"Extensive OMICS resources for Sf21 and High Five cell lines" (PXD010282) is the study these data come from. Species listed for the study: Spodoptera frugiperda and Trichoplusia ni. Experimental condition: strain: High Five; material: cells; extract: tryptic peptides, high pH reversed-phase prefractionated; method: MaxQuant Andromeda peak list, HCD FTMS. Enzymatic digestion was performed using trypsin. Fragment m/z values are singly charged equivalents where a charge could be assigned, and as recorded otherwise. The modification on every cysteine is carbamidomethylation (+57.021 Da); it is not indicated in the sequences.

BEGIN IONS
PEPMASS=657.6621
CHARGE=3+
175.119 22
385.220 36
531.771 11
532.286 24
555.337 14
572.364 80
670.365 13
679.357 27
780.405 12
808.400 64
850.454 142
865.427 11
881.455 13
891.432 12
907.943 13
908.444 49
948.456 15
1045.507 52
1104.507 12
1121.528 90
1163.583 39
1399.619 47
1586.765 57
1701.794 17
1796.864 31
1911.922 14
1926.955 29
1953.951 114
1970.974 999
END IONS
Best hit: RLDFFETPDYDQLRR, 99%
Elemental formula: C88H131N25O27
Calculated monoisotopic mass: 1969.9646 Da
Precursor mass error: -0.1 ppm
Residues whose order the peaks leave open: P8-D9, Y10-D11, Q12-R14
Peak assignments: 1970.97 [p]; 850.45 [y6]; 1121.53 [b9]; 572.36 [y4]; 808.40 [b6]; 1586.77 [y12]; 1045.51 [y8-NH3]; 1399.62 [b11]; 1163.58 [y9]; 385.22 [b3]; 1796.86 [b14]; 679.36 [b5]; 532.29 [b4]; 175.12 [y1]; 1701.79 [y13]; 948.46 [y7-NH3]; 555.34 [y4-NH3]; 907.94 [y14^2]; 670.37 [y5-NH3]; 891.43 [b7-H2O]; 780.41 [a6]; 1104.51 [b9-NH3]; 531.77 [y8^2]